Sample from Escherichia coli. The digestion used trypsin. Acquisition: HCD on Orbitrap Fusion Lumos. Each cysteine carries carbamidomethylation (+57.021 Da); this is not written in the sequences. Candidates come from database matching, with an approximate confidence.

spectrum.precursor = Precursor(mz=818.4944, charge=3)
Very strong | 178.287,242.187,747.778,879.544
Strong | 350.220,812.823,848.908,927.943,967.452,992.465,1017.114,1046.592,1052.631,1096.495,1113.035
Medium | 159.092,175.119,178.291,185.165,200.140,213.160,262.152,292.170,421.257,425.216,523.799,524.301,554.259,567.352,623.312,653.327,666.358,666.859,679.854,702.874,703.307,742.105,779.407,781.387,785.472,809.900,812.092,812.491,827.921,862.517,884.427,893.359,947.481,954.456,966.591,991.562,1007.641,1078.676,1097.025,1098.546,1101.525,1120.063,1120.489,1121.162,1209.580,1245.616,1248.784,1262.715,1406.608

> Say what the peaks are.
m/z 879.544: y8
m/z 1007.641: y9
m/z 1078.676: y10
m/z 1248.784: y12
m/z 966.591: y18++
m/z 1017.114: y19++
m/z 1052.631: y20++
m/z 1121.162: y21++
m/z 747.778: y21+++
m/z 785.472: y22+++
m/z 213.160: b2
m/z 350.220: b3
m/z 421.257: b4
m/z 779.407: b7
m/z 991.562: b9
m/z 1262.715: b12
m/z 862.517: y8-NH3
m/z 185.165: a2
m/z 812.491: parent-H2O+++
m/z 812.823: parent-NH3+++

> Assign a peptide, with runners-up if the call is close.
- VLHATQELVTLGLAKPILIGRPN 99%